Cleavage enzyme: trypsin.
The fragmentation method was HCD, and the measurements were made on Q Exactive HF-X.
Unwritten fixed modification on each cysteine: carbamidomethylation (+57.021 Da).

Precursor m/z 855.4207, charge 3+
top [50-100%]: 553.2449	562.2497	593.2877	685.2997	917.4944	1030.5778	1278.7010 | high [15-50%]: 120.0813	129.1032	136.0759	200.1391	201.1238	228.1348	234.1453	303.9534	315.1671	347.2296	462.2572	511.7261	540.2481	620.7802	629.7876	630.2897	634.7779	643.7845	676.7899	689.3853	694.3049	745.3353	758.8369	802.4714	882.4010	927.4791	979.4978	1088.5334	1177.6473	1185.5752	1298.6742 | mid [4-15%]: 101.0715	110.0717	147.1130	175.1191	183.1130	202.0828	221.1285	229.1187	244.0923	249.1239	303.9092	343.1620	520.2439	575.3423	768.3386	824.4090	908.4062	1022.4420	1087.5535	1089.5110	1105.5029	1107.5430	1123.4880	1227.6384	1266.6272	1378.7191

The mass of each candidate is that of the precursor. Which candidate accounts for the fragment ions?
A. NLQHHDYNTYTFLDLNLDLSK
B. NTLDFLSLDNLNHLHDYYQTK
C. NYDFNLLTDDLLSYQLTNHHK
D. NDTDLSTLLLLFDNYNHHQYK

NLQHHDYNTYTFLDLNLDLSK, choice A. Matches among the b and y ions: 20 for A, 1 for B, 1 for C and 1 for D.

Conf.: confident, 99%
Peak identities: y1 +K 147.1130, y2 +S 234.1453, y3 +L 347.2296, y4 +D 462.2572, y5 +L 575.3423, y6 +N 689.3853, y7 +L 802.4714, y8 +D 917.4944, y9 +L 1030.5778, y10 +F 1177.6473, y11 +T 1278.7010, b2 +NL 228.1348, b6 745.3353, b7 +Y 908.4062, b8 +N 1022.4420, b8++ 511.7261, b9 +T 1123.4880, b9++ 562.2497, b10++ +Y 643.7845, b11++ +T 694.3049, y1-H2O 129.1032, b9-H2O++ 553.2449, b10-H2O++ 634.7779, b11-H2O++ 685.2997, b12-H2O++ 758.8369, a2 200.1391, internal LS-H2O 183.1130, internal LS 201.1238, internal TF-CO 221.1285, internal LD 229.1187, internal TF 249.1239, internal DLN 343.1620, imm(Q) 101.0715, imm(H) 110.0717, imm(F) 120.0813, imm(Y) 136.0759